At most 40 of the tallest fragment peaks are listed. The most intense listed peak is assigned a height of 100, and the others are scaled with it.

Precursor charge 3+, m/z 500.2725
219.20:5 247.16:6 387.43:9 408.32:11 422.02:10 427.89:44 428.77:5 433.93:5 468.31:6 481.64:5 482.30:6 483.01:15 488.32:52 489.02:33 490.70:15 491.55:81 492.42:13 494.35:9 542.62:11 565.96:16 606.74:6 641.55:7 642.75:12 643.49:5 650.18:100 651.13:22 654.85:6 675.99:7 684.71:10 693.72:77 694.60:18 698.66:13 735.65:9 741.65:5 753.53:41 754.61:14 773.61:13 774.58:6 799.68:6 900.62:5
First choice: ISSQAATVGGFHVPK
Posterior probability: 0.90
Mods: none
Formula: C67H107N19O20
Calculated monoisotopic mass: 1497.7940 Da
Precursor mass error: +1.1 ppm
Matched intensity: 28%
Bonds covered: 4 of 14
Residues whose order the peaks leave open: S3-Q4, A5-G9, G10-K15
Peak annotations: 408.32: b9++, 494.35: precursor-H2O+++, 542.62: y11++, 650.18: y13++, 693.72: y14++

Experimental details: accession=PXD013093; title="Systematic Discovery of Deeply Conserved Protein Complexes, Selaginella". The material is from Selaginella moellendorffii. Sample details: run type: fraction series; material: green tissue; extract: native protein extract, size exclusion chromatography; fraction: SEC fraction 06. Proteolysis was carried out with trypsin. The mass spectrometer used for acquisition was Orbitrap Fusion Lumos. Fragment masses are of low resolution, good to about 0.5 m/z.